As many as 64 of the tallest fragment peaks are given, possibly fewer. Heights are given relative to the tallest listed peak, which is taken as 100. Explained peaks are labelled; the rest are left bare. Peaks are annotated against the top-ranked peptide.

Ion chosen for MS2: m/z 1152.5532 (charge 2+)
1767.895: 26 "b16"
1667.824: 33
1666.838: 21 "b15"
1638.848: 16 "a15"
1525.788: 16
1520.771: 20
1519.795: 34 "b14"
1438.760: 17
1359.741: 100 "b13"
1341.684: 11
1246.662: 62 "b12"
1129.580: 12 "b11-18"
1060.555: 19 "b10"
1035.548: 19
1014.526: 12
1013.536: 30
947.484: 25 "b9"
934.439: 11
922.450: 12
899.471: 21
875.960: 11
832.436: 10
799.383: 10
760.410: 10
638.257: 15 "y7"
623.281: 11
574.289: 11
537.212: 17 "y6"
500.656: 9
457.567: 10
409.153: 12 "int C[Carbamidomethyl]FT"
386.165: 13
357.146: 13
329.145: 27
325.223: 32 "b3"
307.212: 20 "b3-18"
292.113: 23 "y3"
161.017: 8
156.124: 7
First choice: KPVPPSPEDLSVIC[Carbamidomethyl]FTSGTTGD [90%]
Theoretical neutral mass: 2303.0991 Da; Precursor error: -3.2 ppm; Bond coverage: 9 of 21; From protein: Long-chain-fatty-acid--CoA ligase 5 (ACSL5, Q9ULC5)

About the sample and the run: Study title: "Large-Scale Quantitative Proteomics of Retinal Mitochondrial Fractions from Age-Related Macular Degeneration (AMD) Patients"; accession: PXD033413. The sample analysed here came from Homo sapiens. Proteolysis was carried out with trypsin. Note that the instrument was Orbitrap Fusion Lumos.